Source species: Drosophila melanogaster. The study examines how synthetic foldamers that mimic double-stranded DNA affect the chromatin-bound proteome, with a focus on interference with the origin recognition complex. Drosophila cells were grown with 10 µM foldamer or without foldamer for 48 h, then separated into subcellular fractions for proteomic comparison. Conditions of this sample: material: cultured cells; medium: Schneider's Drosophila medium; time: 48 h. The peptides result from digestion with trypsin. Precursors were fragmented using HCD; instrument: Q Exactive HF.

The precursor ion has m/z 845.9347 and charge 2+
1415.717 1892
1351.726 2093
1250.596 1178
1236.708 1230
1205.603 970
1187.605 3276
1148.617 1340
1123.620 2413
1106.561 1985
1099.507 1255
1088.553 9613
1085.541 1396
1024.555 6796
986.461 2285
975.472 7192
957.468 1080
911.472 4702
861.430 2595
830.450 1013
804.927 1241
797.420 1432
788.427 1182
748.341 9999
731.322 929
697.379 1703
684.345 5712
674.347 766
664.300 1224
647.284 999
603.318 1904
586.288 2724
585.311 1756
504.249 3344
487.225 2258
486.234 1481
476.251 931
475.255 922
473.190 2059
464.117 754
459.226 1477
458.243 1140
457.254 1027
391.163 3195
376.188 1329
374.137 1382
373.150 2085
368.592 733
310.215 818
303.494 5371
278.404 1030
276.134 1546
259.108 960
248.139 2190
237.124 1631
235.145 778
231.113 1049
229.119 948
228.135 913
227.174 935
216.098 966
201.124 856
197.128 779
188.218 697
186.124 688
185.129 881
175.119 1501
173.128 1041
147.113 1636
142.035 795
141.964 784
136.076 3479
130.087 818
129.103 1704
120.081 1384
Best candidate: QFDLVINLPM[Oxidation]SGGGAR
Estimated confidence: 99%
Mods: oxidation on M10
Formula: C73H119N21O23S
Precursor mass error: +2.4 ppm
Explained intensity: 63%
Bonds covered: 9 of 15
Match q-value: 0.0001
Precursor neutral mass: 1689.855 Da
Residues the ladder does not order: Q1-F2, P9-M10, S11-A15
Ion assignments: 175.119 is y1; 748.341 is y8; 861.430 is y9; 975.472 is y10; 1088.553 is y11; 1415.717 is y14; 276.134 is b2; 391.163 is b3; 504.249 is b4; 603.318 is b5; 830.450 is b7; 1187.605 is b10; 684.345 is y8-CH4SO; 731.322 is y8-NH3; 911.472 is y10-CH4SO; 957.468 is y10-H2O; 1024.555 is y11-CH4SO; 1123.620 is y12-CH4SO; 1236.708 is y13-CH4SO; 259.108 is b2-NH3; 373.150 is b3-H2O; 374.137 is b3-NH3; 486.234 is b4-H2O; 487.225 is b4-NH3; 585.311 is b5-H2O; 586.288 is b5-NH3; 248.139 is a2; 476.251 is a4; 201.124 is internal-DL-CO; 228.135 is internal-IN; 229.119 is internal-DL; 376.188 is internal-FDL; 475.255 is internal-FDLV; 120.081 is imm F